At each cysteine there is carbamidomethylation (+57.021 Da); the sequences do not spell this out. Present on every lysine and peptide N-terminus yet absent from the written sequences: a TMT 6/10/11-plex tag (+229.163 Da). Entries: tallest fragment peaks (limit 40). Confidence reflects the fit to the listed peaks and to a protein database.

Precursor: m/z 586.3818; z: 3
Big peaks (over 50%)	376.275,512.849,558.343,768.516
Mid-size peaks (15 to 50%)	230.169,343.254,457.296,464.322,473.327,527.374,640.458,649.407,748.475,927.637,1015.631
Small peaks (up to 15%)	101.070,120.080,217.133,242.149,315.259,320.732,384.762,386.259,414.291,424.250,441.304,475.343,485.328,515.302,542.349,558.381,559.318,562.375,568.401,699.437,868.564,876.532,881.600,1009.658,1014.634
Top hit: LALIQLQVSSVK, 99%
Modifications: only the fixed ones
Formula: C75[13C]8H147N17[15N]2O21
Theoretical neutral mass: 1756.1228 Da
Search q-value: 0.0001
Protein: Omega-amidase NIT2 (NIT2, A0ABI7X7W6)
Location: 13-24
Protein's organism: Felis catus
Identified fragments: y1+ 376.275 | b5+ 768.516 | b3+ 527.374 | y4+ 649.407 | b4+ 640.458 | tag ion 230.169 | b1+ 343.254 | y5+ 748.475 | y3+ 562.375 | y11-NH3++ 699.437 | b2+ 414.291 | b6+ 881.600 | y2+ 475.343 | internal IQ 242.149 | a1+ 315.259 | b7+ 1009.658 | Imm-Q 101.070 | y6+ 876.532

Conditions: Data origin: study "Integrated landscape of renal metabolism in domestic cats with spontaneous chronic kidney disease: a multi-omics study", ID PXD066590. The sample was sourced from Felis catus. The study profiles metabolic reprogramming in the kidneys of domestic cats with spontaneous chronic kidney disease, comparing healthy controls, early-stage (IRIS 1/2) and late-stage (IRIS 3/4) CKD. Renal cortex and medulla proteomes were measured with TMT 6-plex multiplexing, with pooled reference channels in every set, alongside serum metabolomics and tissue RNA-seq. Sample conditions: material: kidney medulla. Proteins were proteolysed with trypsin. Which instrument? Orbitrap Fusion Lumos.